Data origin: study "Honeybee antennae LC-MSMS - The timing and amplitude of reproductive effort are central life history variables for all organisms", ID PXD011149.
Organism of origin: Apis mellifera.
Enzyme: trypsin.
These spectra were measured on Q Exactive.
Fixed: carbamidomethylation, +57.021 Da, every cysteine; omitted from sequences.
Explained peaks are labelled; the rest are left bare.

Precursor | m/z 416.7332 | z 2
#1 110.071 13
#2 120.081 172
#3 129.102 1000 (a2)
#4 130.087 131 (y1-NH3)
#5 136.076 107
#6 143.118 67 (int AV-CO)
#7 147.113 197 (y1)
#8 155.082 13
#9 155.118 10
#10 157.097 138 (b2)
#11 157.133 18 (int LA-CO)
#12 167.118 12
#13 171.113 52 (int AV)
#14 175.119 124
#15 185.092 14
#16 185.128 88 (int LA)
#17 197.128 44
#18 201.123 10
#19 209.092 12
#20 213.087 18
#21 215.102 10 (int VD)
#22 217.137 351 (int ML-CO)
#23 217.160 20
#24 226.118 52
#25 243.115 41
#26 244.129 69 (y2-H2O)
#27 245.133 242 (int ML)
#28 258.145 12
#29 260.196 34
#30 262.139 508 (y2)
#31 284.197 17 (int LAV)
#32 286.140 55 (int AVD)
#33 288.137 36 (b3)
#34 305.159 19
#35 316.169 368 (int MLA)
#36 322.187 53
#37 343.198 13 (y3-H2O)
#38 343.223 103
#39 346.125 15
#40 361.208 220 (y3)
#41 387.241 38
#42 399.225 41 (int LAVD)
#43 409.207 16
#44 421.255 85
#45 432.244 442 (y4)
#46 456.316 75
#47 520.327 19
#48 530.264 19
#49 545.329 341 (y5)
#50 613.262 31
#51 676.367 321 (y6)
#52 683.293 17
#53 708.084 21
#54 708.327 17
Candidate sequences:
- GVMLAVDK (firm)
Modifications: none; Theoretical neutral mass: 831.4524 Da; Share of listed intensity explained: 79%; Bonds covered: 6 of 7; Protein: Heat shock protein 60A (409384, A0A7M7R753); Location: 138-145; Protein's organism: Apis mellifera; Precursor neutral mass: 831.452 Da